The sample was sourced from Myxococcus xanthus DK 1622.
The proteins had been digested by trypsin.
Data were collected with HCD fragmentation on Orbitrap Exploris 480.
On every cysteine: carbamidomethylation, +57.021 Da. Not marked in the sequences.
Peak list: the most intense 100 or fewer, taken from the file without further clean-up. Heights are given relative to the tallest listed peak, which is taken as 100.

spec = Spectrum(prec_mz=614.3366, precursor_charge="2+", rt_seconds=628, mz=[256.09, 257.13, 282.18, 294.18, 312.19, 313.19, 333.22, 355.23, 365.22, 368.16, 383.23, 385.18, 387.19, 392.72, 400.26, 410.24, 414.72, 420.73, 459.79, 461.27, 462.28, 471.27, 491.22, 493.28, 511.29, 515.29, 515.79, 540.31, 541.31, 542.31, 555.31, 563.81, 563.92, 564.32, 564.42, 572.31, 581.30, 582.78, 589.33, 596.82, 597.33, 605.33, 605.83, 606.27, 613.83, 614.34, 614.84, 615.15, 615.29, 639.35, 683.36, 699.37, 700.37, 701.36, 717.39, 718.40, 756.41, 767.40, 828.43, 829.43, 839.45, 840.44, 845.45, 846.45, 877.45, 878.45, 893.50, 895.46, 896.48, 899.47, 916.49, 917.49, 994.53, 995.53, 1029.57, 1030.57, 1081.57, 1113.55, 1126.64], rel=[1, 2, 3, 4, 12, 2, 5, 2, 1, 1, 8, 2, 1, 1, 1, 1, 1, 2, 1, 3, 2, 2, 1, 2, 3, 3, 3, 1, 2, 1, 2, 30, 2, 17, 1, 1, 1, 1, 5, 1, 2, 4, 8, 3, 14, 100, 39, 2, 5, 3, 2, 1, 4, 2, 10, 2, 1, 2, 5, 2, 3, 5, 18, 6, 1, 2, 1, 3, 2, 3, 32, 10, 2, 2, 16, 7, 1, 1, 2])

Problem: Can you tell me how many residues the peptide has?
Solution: It contains 11 residues.

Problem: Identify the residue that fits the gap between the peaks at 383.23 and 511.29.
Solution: They sit 128.06 apart, and that matches glutamine (Q) (residue mass 128.06).

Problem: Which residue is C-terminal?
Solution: K, lysine.

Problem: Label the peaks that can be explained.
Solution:
| m/z | ion |
|---|---|
| 333.22 | y3 +VSK |
| 461.27 | y4 +Q |
| 589.33 | y5 +Q |
| 717.39 | y6 +Q |
| 845.45 | y7 +Q |
| 916.49 | y8 +A |
| 1029.57 | y9 +L |
| 515.29 | y9(2+) |
| 1126.64 | y10 +P |
| 563.81 | y10(2+) |
| 312.19 | b3 +TPL |
| 383.23 | b4 +A |
| 511.29 | b5 +Q |
| 639.35 | b6 +Q |
| 767.40 | b7 +Q |
| 895.46 | b8 +Q |
| 994.53 | b9 +V |
| 1081.57 | b10 +S |
| 572.31 | y5-NH3 |
| 699.37 | y6-H2O |
| 700.37 | y6-NH3 |
| 828.43 | y7-NH3 |
| 414.72 | y7-NH3(2+) |
| 899.47 | y8-NH3 |
| 555.31 | y10-NH3(2+) |
| 294.18 | b3-H2O |
| 365.22 | b4-H2O |
| 493.28 | b5-H2O |
| 877.45 | b8-H2O |
| 878.45 | b8-NH3 |
| 355.23 | a4 |
| 605.33 | parent-H2O(2+) |
| 605.83 | parent-NH3(2+) |
| 614.34 | parent(2+) |
| 257.13 | internal QQ |
| 282.18 | internal PLA |
| 385.18 | internal QQQ |
| 410.24 | internal PLAQ |
| 462.28 | y4 M+1 |
| 515.79 | y9(2+) M+1 |
| 564.32 | y10(2+) M+1 |
| 614.84 | parent(2+) M+1 |
| 718.40 | y6 M+1 |
| 829.43 | y7-NH3 M+1 |
| 846.45 | y7 M+1 |
| 917.49 | y8 M+1 |
| 995.53 | b9 M+1 |
| 1030.57 | y9 M+1 |

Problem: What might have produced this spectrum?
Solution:
#1 TPLAQQQQVSK	almost certain